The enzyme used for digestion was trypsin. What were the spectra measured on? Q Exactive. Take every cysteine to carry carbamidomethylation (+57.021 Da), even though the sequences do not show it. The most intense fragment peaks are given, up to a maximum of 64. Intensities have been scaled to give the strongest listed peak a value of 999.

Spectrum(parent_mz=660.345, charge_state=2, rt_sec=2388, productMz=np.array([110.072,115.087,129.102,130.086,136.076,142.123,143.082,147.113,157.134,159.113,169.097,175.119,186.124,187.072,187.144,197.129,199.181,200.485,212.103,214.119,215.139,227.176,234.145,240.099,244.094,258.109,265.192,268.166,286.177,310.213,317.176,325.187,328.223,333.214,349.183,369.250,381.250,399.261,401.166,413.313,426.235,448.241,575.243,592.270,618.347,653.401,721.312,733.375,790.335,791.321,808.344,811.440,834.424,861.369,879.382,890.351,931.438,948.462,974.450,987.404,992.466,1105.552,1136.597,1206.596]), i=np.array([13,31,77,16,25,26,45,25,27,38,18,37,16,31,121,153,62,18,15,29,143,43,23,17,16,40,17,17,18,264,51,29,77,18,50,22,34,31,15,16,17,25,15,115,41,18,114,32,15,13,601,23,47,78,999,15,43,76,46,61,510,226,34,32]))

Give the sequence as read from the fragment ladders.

Neutral mass 1318.675 Da (precursor m/z 660.345, 2+).

y series (read from the C-terminus; start 19.018, water plus a proton):
y1 175.119: +156.101 = R
y3 349.183: +174.064 = a gap consistent with S + S
y5 592.270: +243.087 = possibly D + Q, or E + N, or G + W (order not shown)
y6 721.312: +129.042 = E
y7 808.344: +87.032 = S
y8 879.382: +71.038 = A
y9 992.466: +113.084 = L/I
y10 1105.552: +113.086 = L/I
y11 1206.596: +101.044 = T
What is left from the last y ion to MH+: 113.09 = L/I

b ladder from the N-terminus, baseline proton = 1.007:
b2 215.139: +214.132 = possibly L/I + T (order not shown)
b3 328.223: +113.084 = L/I

What the steps support is LTLLASE[gap 243.087][gap 174.064]R; they leave the rest open. L is written for L/I.

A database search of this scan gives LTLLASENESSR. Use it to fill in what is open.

- NE: calculated 243.086, observed 243.087
- SS: calculated 174.064, observed 174.064
The whole peptide comes to 1318.673 Da, against 1318.675 measured.

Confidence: near certain, 99%
Peak annotations: 175.119 [y1], 349.183 [y3], 592.270 [y5], 721.312 [y6], 808.344 [y7], 879.382 [y8], 992.466 [y9], 1105.552 [y10], 1206.596 [y11], 215.139 [b2], 328.223 [b3], 575.243 [y5-NH3], 790.335 [y7-H2O], 791.321 [y7-NH3], 861.369 [y8-H2O], 974.450 [y9-H2O], 197.129 [b2-H2O], 310.213 [b3-H2O], 187.144 [a2], 199.181 [int LL-CO], 227.176 [int LL], 244.094 [int EN], 399.261 [int TLLA]
Likely also present: EGAINTDGLDVSK [z=2] - 147.113 [y1], 187.072 [b2], 234.145 [y2], 258.109 [b3], 333.214 [y3], 448.241 [y4], 618.347 [y6], 733.375 [y7], 834.424 [y8], 948.462 [y9]